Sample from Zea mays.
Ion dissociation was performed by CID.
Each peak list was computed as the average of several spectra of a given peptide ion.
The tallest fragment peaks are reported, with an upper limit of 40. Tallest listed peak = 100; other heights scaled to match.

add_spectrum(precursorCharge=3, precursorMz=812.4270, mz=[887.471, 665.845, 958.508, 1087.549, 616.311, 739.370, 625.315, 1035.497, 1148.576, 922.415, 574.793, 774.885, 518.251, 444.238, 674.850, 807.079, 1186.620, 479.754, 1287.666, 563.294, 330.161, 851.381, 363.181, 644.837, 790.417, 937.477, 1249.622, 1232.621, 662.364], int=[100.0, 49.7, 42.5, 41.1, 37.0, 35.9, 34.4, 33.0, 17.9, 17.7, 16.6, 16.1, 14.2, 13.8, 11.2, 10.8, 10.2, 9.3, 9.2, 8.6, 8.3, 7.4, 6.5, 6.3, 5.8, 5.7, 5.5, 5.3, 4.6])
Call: AVEEHGDLALITVEAPQVTVSEK, 99%
Mods: none
Chemical formula: C106H175N27O38
Share of listed intensity explained: 95%
Bond coverage: 12 of 22
Identified fragments: 363.18 [y3] | 563.29 [y5] | 662.36 [y6] | 790.42 [y7] | 887.47 [y8] | 444.24 [y8²⁺] | 958.51 [y9] | 479.75 [y9²⁺] | 1087.55 [y10] | 1186.62 [y11] | 1287.67 [y12] | 851.38 [b8] | 922.42 [b9] | 1035.50 [b10] | 518.25 [b10²⁺] | 1148.58 [b11] | 574.79 [b11²⁺] | 1249.62 [b12] | 625.32 [b12²⁺] | 674.85 [b13²⁺] | 739.37 [b14²⁺] | 774.89 [b15²⁺] | 616.31 [b12-H2O²⁺] | 665.85 [b13-H2O²⁺] | 330.16 [internal TVE]